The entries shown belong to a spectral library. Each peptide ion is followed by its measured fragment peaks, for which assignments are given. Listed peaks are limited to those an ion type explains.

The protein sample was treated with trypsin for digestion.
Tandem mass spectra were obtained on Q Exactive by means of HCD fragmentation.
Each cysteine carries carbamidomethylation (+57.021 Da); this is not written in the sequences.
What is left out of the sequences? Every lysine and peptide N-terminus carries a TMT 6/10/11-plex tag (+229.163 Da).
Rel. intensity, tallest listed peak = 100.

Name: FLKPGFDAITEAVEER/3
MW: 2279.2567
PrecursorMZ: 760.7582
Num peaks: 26
102.06 9 imm. E
120.08 17 imm. F
158.09 13 y1-NH3
175.12 63 y1
230.17 100 whole tag
304.16 59 y2
349.24 12 a1
377.24 33 b1
417.18 7 int(PGFD)
424.29 38 b3²⁺
490.32 20 b2
603.31 17 y5
632.38 69 b7²⁺
667.90 24 b8²⁺
724.44 20 b9²⁺
732.35 7 y6
765.96 7 b10-H2O²⁺
774.96 9 b10²⁺
833.40 17 y7
839.48 20 b11²⁺
847.58 8 b3
875.00 19 b12²⁺
946.48 7 y8
1017.52 35 y9
1132.55 8 y10
1433.69 40 y13
Confidence in the match: 0.99

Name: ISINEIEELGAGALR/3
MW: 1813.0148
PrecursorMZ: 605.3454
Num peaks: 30
102.06 47 imm. E
158.09 7 y1-NH3
175.12 30 y1
186.09 6 int(GAG)
215.14 7 int(EI-CO)
226.08 5 int(NE-H2O)
230.17 32 whole tag
241.08 10 int(EE-H2O)
243.13 8 int(EI)
244.09 8 int(NE)
257.12 7 int(GAGA)
259.09 13 int(EE)
271.18 11 y2-NH3
315.26 7 a1
342.21 6 y3-NH3
343.25 14 b1
385.22 5 y8-NH3²⁺
393.73 10 y8²⁺
416.26 22 y4
430.29 27 b2
487.30 12 y5
543.37 20 b3
544.32 76 y6
657.41 55 b4
758.46 16 a5
786.45 100 b5
899.54 13 b6
915.49 24 y9
1028.58 13 b7
1157.62 10 b8
Confidence in the match: 0.99

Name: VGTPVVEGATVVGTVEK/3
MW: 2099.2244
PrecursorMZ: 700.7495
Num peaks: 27
102.06 18 imm. E
173.13 12 int(TV-CO)
187.07 8 int(EG)
201.12 13 int(TV)
212.10 29 int(GAT-H2O)
229.12 19 int(VE)
230.11 7 int(GAT)
230.17 59 whole tag
286.14 16 int(VEG)
329.24 9 b1
376.28 59 y1
487.31 43 b3
505.32 88 y2
604.39 24 y3
655.43 11 a5
683.43 100 b5
705.43 21 y4
744.45 15 y5-H2O
762.46 71 y5
782.50 66 b6
843.51 12 y6-H2O
861.52 41 y6
911.54 27 b7
968.56 12 b8
1039.60 11 b9
1122.63 24 b10-H2O
1140.65 8 b10
Confidence in the match: 0.99